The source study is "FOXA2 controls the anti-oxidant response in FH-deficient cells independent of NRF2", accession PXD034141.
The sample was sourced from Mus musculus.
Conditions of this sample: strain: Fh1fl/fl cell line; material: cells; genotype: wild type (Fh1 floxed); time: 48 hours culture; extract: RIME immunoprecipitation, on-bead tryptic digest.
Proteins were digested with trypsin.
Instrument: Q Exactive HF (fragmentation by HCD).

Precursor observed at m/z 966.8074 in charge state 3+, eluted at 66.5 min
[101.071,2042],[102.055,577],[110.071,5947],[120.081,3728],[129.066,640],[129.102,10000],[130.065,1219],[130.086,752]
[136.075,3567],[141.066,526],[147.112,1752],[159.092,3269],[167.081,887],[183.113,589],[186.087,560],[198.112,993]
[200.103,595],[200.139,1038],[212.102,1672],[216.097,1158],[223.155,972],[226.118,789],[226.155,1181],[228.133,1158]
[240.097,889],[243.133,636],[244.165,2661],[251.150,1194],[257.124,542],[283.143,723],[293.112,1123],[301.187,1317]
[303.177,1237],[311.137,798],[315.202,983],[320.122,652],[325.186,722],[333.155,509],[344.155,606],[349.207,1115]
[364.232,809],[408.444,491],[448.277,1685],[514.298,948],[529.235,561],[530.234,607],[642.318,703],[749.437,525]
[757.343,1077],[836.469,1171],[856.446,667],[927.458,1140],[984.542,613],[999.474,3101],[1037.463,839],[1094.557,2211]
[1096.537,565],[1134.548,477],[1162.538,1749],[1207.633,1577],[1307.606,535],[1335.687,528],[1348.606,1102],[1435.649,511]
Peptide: NREELDK[GG]YWSQQIEESTTVVTTK (confidence 0.90)
PTMs: a diglycine remnant of ubiquitin on K7
Calculated monoisotopic mass: 2897.4043 Da
Error: -1.4 ppm
Intensity explained: 48%
Bonds covered: 15 of 22
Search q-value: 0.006
Source protein: Keratin, type I cytoskeletal 18 (Krt18, P05784)
Precursor neutral mass: 2897.400 Da
Peak identities: 147.112 is y1, 349.207 is y3, 448.277 is y4, 749.437 is y7, 836.469 is y8, 1094.557 is y10, 1207.633 is y11, 1335.687 is y12, 529.235 is b4, 642.318 is b5, 757.343 is b6, 999.474 is b7, 1162.538 is b8, 1348.606 is b9, 1435.649 is b10, 129.102 is y1-H2O, 130.086 is y1-NH3, 1134.548 is a8, 344.155 is int. SQQ, 530.234 is int. WSQQ, 101.071 is imm. Q, 102.055 is imm. E, 136.075 is imm. Y, 159.092 is imm. W